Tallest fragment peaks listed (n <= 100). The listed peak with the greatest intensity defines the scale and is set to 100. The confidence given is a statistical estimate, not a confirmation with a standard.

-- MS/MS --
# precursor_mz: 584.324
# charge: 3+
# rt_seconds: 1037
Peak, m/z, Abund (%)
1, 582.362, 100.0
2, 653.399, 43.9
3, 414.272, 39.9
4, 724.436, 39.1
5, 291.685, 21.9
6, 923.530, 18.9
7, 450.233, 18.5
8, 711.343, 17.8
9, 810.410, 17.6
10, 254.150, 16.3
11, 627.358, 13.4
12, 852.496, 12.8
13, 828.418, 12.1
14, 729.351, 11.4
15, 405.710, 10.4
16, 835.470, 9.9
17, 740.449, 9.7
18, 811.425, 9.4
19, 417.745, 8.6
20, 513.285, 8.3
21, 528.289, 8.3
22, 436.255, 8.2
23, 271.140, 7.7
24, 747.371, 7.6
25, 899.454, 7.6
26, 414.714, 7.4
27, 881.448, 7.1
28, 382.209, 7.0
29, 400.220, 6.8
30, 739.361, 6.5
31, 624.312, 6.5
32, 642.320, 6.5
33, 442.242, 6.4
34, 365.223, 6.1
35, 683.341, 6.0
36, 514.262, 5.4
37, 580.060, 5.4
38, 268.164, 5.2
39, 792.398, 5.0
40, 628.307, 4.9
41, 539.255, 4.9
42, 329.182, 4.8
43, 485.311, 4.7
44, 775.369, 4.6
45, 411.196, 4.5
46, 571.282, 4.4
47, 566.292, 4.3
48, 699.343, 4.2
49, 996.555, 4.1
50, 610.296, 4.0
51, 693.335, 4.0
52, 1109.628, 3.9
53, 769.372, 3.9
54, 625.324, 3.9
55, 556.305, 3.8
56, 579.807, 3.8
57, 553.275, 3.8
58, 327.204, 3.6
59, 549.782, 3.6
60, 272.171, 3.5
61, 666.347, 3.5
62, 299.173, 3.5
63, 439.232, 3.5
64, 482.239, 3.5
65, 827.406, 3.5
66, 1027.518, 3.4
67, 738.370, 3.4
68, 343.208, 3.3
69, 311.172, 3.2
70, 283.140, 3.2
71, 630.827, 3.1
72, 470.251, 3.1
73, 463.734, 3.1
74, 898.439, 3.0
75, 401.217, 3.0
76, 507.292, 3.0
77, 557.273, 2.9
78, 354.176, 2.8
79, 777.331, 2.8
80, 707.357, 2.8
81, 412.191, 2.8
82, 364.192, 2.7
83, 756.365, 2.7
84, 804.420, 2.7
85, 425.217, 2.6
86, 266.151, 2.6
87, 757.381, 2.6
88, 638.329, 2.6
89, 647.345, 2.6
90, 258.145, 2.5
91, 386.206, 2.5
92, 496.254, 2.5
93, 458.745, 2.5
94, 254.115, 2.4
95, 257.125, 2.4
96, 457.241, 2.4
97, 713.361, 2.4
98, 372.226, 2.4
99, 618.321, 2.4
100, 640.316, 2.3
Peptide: ATVGAGGGASVAQAAPAPVAK [90%]
Modified residues: none | Monoisotopic mass: 1749.9373 Da | Explained intensity: 63% | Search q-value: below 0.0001 | Protein match: Ribonucleoside-diphosphate reductase (MXAN_5057, Q1D2B1) | Residues: 744-764 | Order taken from the database: A1-G4, P18-K21
Interpreted peaks: 254.15: b3-H2O | 258.15: internal TVG | 266.15: internal PAP | 268.16: internal APV | 271.14: internal AQA | 291.69: y6²⁺ | 299.17: internal VAQ | 311.17: b4-H2O | 327.20: y7²⁺ | 329.18: b4 | 372.23: a5 | 382.21: b5-H2O | 386.21: internal SVAQ | 400.22: b5 | 414.27: y4 | 436.26: internal PAPVA | 439.23: b6-H2O | 457.24: b6 | 485.31: y5 | 496.25: b7-H2O | 514.26: b7 | 553.28: b8-H2O | 571.28: b8 | 582.36: y6 | 624.31: b9-H2O | 642.32: b9 | 653.40: y7 | 711.34: b10-H2O | 724.44: y8 | 729.35: b10 | 810.41: b11-H2O | 828.42: b11 | 835.47: y9-NH3 | 852.50: y9 | 881.45: b12-H2O | 899.45: b12 | 923.53: y10 | 1027.52: b13 | 1109.63: y12

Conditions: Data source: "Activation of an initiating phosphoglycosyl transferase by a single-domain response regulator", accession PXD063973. The biological source of the sample is Myxococcus xanthus DK 1622. Recorded for this sample: strain: DK1622 background; material: cells. Proteins were proteolysed with trypsin. Spectra were acquired by HCD fragmentation; the instrument was Orbitrap Exploris 480.